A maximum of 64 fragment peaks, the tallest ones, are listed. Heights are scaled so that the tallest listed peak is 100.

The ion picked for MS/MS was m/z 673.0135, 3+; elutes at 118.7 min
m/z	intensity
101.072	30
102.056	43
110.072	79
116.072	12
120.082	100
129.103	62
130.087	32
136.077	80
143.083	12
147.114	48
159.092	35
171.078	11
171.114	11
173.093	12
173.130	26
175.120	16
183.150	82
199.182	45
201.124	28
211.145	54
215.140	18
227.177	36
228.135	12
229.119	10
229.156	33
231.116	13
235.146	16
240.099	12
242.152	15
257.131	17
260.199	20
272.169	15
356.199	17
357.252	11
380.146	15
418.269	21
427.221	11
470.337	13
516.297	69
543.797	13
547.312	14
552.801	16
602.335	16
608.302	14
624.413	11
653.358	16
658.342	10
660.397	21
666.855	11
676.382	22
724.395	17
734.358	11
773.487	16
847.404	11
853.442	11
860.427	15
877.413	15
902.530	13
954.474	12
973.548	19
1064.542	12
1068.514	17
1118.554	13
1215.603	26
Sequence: IPLTDYVFNTEAHPFPR (near certain)
Monoisotopic mass: 2016.0105 Da | Error: +4.0 ppm | Explained intensity: 45% | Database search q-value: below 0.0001 | Protein: Mannosyl-oligosaccharide 1,2-alpha-mannosidase (MNS1, Q8J0Q0) | Residues: 492-508
Ion assignments: 102.056 is immonium E; 110.072 is immonium H; 120.082 is immonium F; 136.077 is immonium Y; 175.120 is y1; 183.150 is a2; 211.145 is b2; 215.140 is internal LT; 272.169 is y2; 380.146 is internal TDY; 427.221 is y7 2+; 516.297 is y4; 608.302 is y10 2+; 653.358 is y5; 724.395 is y6; 847.404 is y14 2+; 853.442 is y7; 954.474 is y8; 1068.514 is y9; 1215.603 is y10
Probably co-isolated: KPIHAEPPSFVEQSTAAEILETGIK, charge 4, m/z 673.86; its peaks: 147.114 is y1; 260.199 is y2; 418.269 is y4; 547.312 is y5; 660.397 is y6; 676.382 is b6; 773.487 is y7; 902.530 is y8

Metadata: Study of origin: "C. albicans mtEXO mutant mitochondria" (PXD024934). Taxon: Candida albicans. Conditions of this sample: material: isolated mitochondria; extract: FASP trypsin digest. Proteins were subjected to digestion with trypsin. Acquired on LTQ Orbitrap Elite with HCD.